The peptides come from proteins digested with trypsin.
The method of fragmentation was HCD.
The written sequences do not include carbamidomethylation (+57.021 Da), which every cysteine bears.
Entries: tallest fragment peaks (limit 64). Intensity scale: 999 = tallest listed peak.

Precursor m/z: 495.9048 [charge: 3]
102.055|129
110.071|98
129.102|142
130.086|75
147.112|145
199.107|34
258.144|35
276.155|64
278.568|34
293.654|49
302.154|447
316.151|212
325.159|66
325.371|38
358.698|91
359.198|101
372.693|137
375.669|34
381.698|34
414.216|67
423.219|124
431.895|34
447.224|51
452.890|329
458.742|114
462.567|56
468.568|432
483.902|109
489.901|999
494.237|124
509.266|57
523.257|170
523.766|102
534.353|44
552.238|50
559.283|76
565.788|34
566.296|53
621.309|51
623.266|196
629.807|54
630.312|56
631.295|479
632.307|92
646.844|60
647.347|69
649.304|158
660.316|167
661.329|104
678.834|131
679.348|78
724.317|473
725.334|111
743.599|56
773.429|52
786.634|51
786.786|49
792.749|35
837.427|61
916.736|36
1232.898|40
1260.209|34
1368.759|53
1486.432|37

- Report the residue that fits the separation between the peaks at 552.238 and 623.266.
  Measured gap 71.028 versus residue mass 71.037: a match to alanine (A).

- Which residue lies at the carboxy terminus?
  K (lysine).

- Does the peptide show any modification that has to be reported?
  Yes, the peptide has oxidation on M10.

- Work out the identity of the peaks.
  147.112 y1; 276.155 y2; 552.238 y4; 623.266 y5; 724.317 y6; 565.788 y9 2+; 630.312 y10 2+; 678.834 y11 2+; 452.890 y11 3+; 649.304 b5; 325.159 b5 2+; 381.698 b6 2+; 129.102 y1-H2O; 130.086 y1-NH3; 258.144 y2-H2O; 660.316 y6-CH4SO; 621.309 y10-H2O 2+; 494.237 b4-H2O; 631.295 b5-H2O; 316.151 b5-H2O 2+; 372.693 b6-H2O 2+; 423.219 b7-H2O 2+; 458.742 b8-H2O 2+; 523.257 b9-H2O 2+; 102.055 a1; 199.107 a2; 489.901 parent-H2O 3+; 110.071 imm H

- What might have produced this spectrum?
  - EPERHITAEM(ox)EK	confident